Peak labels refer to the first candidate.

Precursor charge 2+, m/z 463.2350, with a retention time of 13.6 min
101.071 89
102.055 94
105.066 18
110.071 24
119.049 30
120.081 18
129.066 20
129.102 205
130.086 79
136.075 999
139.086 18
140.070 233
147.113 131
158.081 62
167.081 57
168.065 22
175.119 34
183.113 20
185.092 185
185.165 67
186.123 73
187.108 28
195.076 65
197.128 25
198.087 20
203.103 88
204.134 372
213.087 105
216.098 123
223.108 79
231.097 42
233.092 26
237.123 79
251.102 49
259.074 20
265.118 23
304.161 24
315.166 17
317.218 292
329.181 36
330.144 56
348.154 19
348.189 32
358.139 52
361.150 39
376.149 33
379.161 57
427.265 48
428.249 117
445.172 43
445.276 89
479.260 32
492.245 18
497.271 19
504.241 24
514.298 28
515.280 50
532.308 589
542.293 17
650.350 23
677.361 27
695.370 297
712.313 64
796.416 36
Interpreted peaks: 136.075 (immonium Y), 532.308 (y5), 204.134 (y2), 695.370 (y6), 317.218 (y3), 129.102 (y1-H2O), 147.113 (y1), 216.098 (int SQ), 428.249 (y4-NH3), 213.087 (b2-H2O), 102.055 (a1), 101.071 (immonium Q), 445.276 (y4), 203.103 (a2), 223.108 (int YS-CO), 237.123 (int TY-CO), 130.086 (y1-NH3), 186.123 (y2-H2O), 379.161 (int YSQ), 515.280 (y5-NH3), 251.102 (int YS), 427.265 (y4-H2O), 231.097 (b2), 361.150 (int YSQ-H2O), 796.416 (y7), 329.181 (int SQL), 376.149 (b3-H2O), 348.189 (y6^2), 514.298 (y5-H2O), 187.108 (y2-NH3), 677.361 (y6-H2O), 233.092 (int YS-H2O), 265.118 (int TY), 198.087 (int SQ-H2O), 492.245 (int YSQL)
Rank 1: ETYSQLGK
Conf.: 0.99
Modifications: none
Monoisotopic mass: 924.4553 Da
Cleavages seen: 7 of 7
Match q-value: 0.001

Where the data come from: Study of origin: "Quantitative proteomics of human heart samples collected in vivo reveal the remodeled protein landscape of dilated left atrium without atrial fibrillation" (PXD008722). The sample was sourced from Homo sapiens. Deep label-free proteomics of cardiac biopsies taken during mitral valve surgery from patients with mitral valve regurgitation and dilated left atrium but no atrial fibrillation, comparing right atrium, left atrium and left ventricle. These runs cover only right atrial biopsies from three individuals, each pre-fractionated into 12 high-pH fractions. Experimental condition: material: right atrium biopsy; clinical group: mitral valve regurgitation; fraction: 4. Protein cleavage by trypsin. The instrument was Q Exactive, and the fragmentation method was HCD.